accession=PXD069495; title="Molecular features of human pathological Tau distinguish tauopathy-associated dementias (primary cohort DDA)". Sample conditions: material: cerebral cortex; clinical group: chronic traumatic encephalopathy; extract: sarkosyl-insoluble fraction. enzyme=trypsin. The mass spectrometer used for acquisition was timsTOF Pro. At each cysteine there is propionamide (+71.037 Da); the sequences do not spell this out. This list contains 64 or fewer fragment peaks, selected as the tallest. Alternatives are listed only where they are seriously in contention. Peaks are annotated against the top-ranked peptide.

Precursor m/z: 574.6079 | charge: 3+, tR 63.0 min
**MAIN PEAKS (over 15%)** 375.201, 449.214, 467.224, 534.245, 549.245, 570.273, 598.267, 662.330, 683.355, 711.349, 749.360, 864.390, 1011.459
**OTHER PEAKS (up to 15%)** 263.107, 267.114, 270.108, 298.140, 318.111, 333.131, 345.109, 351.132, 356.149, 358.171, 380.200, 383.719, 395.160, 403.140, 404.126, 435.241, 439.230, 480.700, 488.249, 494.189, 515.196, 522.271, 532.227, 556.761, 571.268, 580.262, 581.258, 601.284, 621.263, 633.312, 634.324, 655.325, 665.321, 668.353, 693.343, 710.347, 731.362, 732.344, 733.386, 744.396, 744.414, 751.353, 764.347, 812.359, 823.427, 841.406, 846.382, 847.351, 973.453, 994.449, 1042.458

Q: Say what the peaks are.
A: b2 = 267.114 | y3-NH3 = 358.171 | y3 = 375.201 | internal CNN = 403.140 | a4 = 439.230 | b4-H2O = 449.214 | b4 = 467.224 | y4-NH3 = 532.227 | y4 = 549.245 | a5 = 570.273 | b5-H2O = 580.262 | b5 = 598.267 | y5 = 662.330 | a6 = 683.355 | b6-H2O = 693.343 | b6 = 711.349 | y6-H2O = 731.362 | y6-NH3 = 732.344 | y6 = 749.360 | y7-H2O = 846.382 | y7-NH3 = 847.351 | y7 = 864.390 | b8 = 973.453 | y8 = 1011.459 | b9-H2O = 1042.458

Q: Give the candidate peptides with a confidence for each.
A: HESLMLFDSICNNK (firm)

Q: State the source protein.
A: Guanine nucleotide-binding protein G(o) subunit alpha (GNAO1, P09471), residues 245 to 258.

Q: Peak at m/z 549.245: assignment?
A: m/z 549.245 = y4; the last 4 residues (CNNK), charge 1+.